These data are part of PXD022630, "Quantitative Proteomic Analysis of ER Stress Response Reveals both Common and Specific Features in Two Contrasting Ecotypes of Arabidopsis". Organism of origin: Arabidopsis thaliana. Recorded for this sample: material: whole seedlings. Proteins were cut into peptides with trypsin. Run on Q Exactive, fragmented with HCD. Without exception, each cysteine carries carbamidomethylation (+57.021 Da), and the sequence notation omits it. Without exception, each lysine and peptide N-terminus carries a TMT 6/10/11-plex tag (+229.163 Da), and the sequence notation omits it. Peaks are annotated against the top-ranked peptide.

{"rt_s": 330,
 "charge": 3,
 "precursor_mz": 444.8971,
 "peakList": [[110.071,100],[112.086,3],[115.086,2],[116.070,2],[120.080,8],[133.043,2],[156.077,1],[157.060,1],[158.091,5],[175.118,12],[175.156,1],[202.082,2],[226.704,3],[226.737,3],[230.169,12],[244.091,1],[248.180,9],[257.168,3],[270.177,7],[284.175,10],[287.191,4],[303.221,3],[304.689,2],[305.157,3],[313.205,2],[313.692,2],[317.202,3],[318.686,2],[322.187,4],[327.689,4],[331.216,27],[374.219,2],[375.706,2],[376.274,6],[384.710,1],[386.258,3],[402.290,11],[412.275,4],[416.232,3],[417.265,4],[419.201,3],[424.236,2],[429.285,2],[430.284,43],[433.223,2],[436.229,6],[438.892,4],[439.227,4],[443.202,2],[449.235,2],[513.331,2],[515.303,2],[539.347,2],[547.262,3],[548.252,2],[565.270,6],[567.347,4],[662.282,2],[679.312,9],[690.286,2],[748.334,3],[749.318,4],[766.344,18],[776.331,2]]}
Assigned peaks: {"110.071": "H immonium", "430.284": "b2", "331.216": "b1", "766.344": "y6", "230.169": "cleaved tag", "175.118": "y1", "402.290": "a2", "284.175": "b3^2", "679.312": "y5", "120.080": "F immonium", "565.270": "y4", "436.229": "y3", "158.091": "y1-NH3", "439.227": "parent-NH3^3", "322.187": "y2", "567.347": "b3", "438.892": "parent-H2O^3", "327.689": "b4^2", "412.275": "b2-H2O", "749.318": "y6-NH3", "303.221": "a1", "748.334": "y6-H2O", "305.157": "y2-NH3", "419.201": "y3-NH3", "547.262": "y4-H2O", "112.086": "R-NH3 immonium", "662.282": "y5-NH3", "375.706": "b5-H2O^2", "539.347": "a3", "443.202": "y7-H2O^2", "202.082": "SN internal", "318.686": "b4-H2O^2", "449.235": "b6^2", "244.091": "NE internal", "384.710": "b5^2"}
First choice: TVHSNENFR (prob. 0.99)
PTMs: only the fixed ones
Precursor mass error: -6.8 ppm
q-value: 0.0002
Precursor neutral mass: 1331.669 Da